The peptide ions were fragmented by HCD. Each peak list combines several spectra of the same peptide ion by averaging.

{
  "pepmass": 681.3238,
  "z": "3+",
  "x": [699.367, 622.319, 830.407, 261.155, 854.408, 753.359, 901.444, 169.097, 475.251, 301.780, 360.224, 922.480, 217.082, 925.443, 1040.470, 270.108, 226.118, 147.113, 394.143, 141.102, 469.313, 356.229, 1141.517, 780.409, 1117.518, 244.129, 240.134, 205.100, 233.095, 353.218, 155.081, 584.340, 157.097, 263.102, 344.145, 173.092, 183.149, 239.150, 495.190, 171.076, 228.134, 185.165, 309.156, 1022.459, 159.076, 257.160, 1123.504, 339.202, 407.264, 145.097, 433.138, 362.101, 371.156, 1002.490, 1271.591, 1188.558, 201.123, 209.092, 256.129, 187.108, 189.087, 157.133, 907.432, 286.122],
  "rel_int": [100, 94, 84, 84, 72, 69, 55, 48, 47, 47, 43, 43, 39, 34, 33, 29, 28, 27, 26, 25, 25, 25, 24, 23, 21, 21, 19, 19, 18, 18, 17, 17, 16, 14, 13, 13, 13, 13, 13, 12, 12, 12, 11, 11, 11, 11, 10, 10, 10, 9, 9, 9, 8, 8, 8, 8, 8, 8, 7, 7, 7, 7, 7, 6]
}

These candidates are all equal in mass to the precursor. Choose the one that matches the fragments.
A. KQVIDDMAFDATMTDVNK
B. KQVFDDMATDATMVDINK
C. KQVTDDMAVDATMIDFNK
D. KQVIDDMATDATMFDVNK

(D)
The b and y ions that match come to 12 for A, 4 for B, 4 for C and 20 for D.

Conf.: 0.99
Peak assignments:
- internal AT-CO, 145.097
- y1, 147.113
- internal AT-H2O, 155.081
- internal AT, 173.092
- internal TD-CO, 189.087
- internal TM-CO, 205.100
- internal TD, 217.082
- internal QV, 228.134
- internal TM, 233.095
- b2-H2O, 239.150
- b2-NH3, 240.134
- y2-NH3, 244.129
- b2, 257.160
- y2, 261.155
- internal FD, 263.102
- b3-NH3, 339.202
- internal IDD, 344.145
- b3, 356.229
- y3, 360.224
- internal DDM, 362.101
- internal MFD, 394.143
- internal DDMA, 433.138
- b4, 469.313
- y4, 475.251
- internal TMFD, 495.190
- b5, 584.340
- y5, 622.319
- b6, 699.367
- y6, 753.359
- b7, 830.407
- y7, 854.408
- b8, 901.444
- y8-H2O, 907.432
- y8, 925.443
- b9, 1002.490
- y9-H2O, 1022.459
- y9, 1040.470
- b10, 1117.518
- y10-H2O, 1123.504
- y10, 1141.517
- b11, 1188.558
- b12-H2O, 1271.591